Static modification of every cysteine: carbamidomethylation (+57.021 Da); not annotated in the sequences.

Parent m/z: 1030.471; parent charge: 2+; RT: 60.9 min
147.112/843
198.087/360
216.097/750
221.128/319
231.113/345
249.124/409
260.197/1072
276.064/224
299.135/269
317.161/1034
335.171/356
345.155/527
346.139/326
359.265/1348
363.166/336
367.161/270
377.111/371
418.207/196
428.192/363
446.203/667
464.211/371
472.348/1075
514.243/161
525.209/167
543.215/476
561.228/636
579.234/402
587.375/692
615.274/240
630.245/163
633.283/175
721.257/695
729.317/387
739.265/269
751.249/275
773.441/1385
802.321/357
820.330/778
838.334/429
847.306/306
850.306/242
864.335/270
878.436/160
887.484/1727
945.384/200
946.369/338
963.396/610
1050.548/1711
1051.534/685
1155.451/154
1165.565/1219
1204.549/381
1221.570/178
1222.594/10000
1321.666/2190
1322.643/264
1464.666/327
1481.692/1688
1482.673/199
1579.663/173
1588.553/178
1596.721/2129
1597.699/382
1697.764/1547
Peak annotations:
- y1, 147.11
- y2, 260.20
- y3, 359.27
- y4, 472.35
- y5, 587.38
- y7, 773.44
- y8, 887.48
- y9, 1050.55
- y10, 1165.57
- y11, 1222.59
- y12, 1321.67
- y13, 1481.69
- y14, 1596.72
- y15, 1697.76
- b3, 216.10
- b4, 363.17
- b5, 464.21
- b6, 579.23
- b7, 739.27
- b8, 838.33
- y13-NH3, 1464.67
- b3-H2O, 198.09
- b4-H2O, 345.16
- b5-H2O, 446.20
- b6-H2O, 561.23
- b7-H2O, 721.26
- b8-H2O, 820.33
- b11-H2O, 1155.45
- a4, 335.17
- internal TF-CO, 221.13
- internal TF-H2O, 231.11
- internal TF, 249.12
- internal DC, 276.06
- internal TDC, 377.11
First choice: GGTFTDCVGN[+0.9840]YNGEDIVIK
Estimated probability: 80%
Next best: GGTFTDCVGNYN[+0.9840]GEDIVIK, probability 20%
Protein match: 5-oxoprolinase (SMACR_03136, A0A8S8ZXX1)
Residues: 17-35
Species: Sordaria macrospora
Precursor neutral mass: 2058.927 Da

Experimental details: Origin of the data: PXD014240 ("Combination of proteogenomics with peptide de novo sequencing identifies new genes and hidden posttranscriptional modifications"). Sample origin: Sordaria macrospora. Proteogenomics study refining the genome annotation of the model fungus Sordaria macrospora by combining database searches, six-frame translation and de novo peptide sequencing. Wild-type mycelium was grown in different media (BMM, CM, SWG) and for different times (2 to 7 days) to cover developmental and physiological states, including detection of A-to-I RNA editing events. Experimental condition: strain: R19027 (wild type); genotype: wild type; genome: PRJNA391581; material: mycelium; time: 7 days; medium: BMM liquid medium; method: trypsin digestion, pH 8. Proteolysis was carried out with trypsin.